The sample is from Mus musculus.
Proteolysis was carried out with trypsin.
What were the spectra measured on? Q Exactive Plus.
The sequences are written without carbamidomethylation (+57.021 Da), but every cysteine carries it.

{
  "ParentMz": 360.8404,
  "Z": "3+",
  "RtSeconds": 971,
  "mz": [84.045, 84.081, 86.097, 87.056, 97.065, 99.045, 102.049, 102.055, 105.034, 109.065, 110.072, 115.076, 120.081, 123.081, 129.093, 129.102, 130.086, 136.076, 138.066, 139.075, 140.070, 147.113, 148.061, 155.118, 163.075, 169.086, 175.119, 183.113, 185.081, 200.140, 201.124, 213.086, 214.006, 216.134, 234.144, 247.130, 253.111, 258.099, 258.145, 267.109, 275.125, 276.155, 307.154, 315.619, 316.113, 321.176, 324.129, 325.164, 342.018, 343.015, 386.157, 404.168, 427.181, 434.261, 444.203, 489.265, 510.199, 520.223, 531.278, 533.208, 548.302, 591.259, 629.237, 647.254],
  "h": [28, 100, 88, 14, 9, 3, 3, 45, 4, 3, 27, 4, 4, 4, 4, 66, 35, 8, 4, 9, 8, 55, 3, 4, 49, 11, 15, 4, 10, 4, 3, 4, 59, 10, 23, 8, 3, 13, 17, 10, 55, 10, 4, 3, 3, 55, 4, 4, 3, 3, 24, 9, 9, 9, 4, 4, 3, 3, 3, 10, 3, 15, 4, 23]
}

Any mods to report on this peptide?
No modification to report.

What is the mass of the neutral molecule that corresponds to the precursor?
It comes to 1079.499 Da, via (m/z − 1.00728) × 3.

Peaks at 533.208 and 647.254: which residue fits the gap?
The gap equals 114.046 and corresponds to asparagine (N), which has a residue mass of 114.043.

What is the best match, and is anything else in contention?
  HHEENISSK (confidence 99%)

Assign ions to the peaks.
{"84.045": "imm. E-18", "84.081": "imm. K-17", "86.097": "imm. L/I", "87.056": "imm. N", "102.055": "imm. E", "110.072": "imm. H", "129.102": "y1-18", "130.086": "y1-17", "138.066": "b2^2+", "147.113": "y1", "183.113": "internal IS-18", "201.124": "internal IS", "216.134": "y2-18", "234.144": "y2", "247.130": "a2", "258.099": "b4-18^2+", "267.109": "b4^2+", "275.125": "b2", "315.619": "b5-17^2+", "321.176": "y3", "324.129": "b5^2+", "386.157": "b3-18", "404.168": "b3", "434.261": "y4", "531.278": "y5-17", "533.208": "b4", "548.302": "y5", "629.237": "b5-18", "647.254": "b5"}

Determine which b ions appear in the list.
b2, b3, b4 and b5.

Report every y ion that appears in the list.
y1, y2, y3, y4 and y5.

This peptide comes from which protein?
Spectrin alpha chain, non-erythrocytic 1 (Sptan1, P16546), residues 1942 to 1950.